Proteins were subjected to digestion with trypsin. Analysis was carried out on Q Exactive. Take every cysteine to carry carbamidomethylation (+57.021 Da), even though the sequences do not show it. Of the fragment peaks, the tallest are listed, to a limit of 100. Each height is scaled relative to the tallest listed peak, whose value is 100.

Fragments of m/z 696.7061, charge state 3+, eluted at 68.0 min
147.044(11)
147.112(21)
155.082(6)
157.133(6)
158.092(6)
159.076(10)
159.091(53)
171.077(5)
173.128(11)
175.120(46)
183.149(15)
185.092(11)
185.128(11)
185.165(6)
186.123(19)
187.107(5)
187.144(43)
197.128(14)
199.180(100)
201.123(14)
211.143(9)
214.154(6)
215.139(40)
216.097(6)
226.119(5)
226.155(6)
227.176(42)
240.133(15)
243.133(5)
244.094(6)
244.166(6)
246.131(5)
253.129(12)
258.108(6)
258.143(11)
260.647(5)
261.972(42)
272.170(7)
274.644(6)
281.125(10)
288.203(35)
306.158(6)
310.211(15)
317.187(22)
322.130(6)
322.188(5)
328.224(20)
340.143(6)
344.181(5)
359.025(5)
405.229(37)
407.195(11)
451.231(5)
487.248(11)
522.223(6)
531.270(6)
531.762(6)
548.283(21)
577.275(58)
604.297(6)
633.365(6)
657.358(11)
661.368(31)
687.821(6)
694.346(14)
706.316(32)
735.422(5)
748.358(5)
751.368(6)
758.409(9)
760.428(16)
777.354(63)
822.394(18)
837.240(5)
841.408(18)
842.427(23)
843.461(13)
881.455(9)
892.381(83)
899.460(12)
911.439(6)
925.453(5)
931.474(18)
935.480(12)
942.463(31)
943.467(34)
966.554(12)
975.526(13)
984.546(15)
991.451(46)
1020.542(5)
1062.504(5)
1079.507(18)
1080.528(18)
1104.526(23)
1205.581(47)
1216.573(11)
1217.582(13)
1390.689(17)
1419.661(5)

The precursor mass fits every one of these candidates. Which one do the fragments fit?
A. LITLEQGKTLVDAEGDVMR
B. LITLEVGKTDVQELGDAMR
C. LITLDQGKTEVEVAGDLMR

A fits best. Matches among the b and y ions: 14 for A, 5 for B and 5 for C.

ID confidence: high, 99%
Peaks accounted for: 199.18 [a2], 892.38 [y8], 777.35 [y7], 577.28 [y5], 1205.58 [y11], 175.12 [y1], 991.45 [y9], 227.18 [b2], 405.23 [y3], 706.32 [y6], 1104.53 [y10], 328.22 [b3], 931.47 [y17²⁺], 1390.69 [y13], 310.21 [b3-H2O], 966.55 [b9-H2O], 258.11 [internal-AEG], 306.16 [y2], 158.09 [y1-NH3], 751.37 [y14-NH3²⁺], 344.18 [internal-TLE]